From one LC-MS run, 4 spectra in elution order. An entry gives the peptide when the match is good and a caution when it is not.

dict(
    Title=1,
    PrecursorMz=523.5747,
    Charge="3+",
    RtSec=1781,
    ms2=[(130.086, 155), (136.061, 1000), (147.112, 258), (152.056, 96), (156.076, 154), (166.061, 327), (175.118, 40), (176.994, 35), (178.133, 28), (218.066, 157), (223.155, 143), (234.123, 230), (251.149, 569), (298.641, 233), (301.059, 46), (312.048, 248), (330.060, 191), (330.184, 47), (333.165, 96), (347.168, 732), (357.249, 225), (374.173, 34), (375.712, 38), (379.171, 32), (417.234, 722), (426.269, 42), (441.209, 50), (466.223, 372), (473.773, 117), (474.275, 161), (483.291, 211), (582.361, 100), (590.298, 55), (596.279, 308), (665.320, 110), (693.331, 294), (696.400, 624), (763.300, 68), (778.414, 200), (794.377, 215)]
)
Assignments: y1 156.076 | y6 596.279 | y6^2 298.641 | y7 693.331 | y7^2 347.168 | b7 763.300 | b7-98 665.320 | b7-98^2 333.165 | b8-98 778.414 | int. PSANA 441.209
Putative IDs:
  TPKDS[Phospho]PGIPPSANAH (possible, 50%)
  T[Phospho]PKDSPGIPPSANAH (unlikely, 30%)
Positional isomers that this scan does not fully resolve.
Organism: Homo sapiens; Precursor neutral mass: 1567.702 Da

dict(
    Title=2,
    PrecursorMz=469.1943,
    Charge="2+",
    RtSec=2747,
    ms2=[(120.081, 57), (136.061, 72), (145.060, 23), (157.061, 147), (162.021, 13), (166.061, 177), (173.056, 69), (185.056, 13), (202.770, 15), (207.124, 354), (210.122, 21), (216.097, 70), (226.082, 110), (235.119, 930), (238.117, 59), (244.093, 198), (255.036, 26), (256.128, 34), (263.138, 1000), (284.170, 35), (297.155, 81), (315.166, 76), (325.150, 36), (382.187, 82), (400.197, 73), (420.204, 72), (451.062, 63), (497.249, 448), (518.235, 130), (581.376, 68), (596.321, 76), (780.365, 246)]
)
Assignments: y2 263.138 | y3 400.197 | y4 497.249 | y5 596.321 | b2 255.036 | y3-18 382.187 | b2-98 157.061 | b3-98 244.093 | prec-98^2 420.204 | int. PH-28 207.124 | int. PH 235.119 | imm(F) 120.081
Putative IDs:
  SS[Phospho]SVPHPF (possible, 60%)
  S[Phospho]SSVPHPF (unlikely, 35%)
Positional isomers that this scan does not fully resolve.
Organism: Homo sapiens; Precursor neutral mass: 936.374 Da

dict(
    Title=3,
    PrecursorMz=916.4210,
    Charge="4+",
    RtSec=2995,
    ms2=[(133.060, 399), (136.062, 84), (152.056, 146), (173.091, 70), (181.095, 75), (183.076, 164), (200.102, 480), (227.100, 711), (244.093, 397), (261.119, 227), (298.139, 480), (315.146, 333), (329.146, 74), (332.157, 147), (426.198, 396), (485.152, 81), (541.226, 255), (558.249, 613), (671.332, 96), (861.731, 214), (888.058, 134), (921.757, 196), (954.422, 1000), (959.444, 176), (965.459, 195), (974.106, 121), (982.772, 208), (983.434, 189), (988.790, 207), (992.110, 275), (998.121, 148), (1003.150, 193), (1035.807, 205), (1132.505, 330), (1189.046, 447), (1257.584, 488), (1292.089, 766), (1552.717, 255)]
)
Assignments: y1 133.060 | y2 261.119 | y3 332.157 | y5 558.249 | y6 671.332 | b2 200.102 | b3 329.146 | b26^3 998.121 | b27^3 1035.807 | y2-17 244.093 | y5-17 541.226 | y21-18^2 1257.584 | b2-17 183.076 | b23-98^2 1292.089 | int. PE 227.100 | int. PEA 298.139 | int. PEAQ 426.198
Putative IDs:
  AQQ[Deamidated]GPS[Phospho]AQGKPTYFREEEEEIHSPTLLPEAQN (likely, 80%)
  AQQGPS[Phospho]AQ[Deamidated]GKPTYFREEEEEIHSPTLLPEAQN (unlikely, 5%)
Organism: Homo sapiens; Precursor neutral mass: 3661.655 Da

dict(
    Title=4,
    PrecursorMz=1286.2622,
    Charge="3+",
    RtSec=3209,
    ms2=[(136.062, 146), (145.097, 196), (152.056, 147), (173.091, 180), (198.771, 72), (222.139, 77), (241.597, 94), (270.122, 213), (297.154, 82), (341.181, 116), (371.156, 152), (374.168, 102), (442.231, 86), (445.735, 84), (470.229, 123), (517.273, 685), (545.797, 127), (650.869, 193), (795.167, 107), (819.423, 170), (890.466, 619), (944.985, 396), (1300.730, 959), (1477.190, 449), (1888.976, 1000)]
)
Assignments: y5 517.273 | y8 819.423 | y9 890.466 | y9^2 445.735 | y11^2 545.797 | y13 1300.730 | y13^2 650.869 | y18 1888.976 | y18^2 944.985 | b2 173.091 | b4-98 371.156 | b5-98 470.229 | a2 145.097 | int. PFE 374.168
Putative IDs:
  TAES[Phospho]VTSLPSQNN[Deamidated]GTTSPDPFESQPLTVASSKPSSAR (likely, 65%)
  TAES[Phospho]VTSLPSQN[Deamidated]NGTTSPDPFESQPLTVASSKPSSAR (unlikely, 15%)
Precursor neutral mass: 3855.765 Da

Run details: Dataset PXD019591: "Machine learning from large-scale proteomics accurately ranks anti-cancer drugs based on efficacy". Source species: Homo sapiens. Sample conditions: material: cancer cell line. Digestion was done with trypsin. Data acquired on Q Exactive Plus.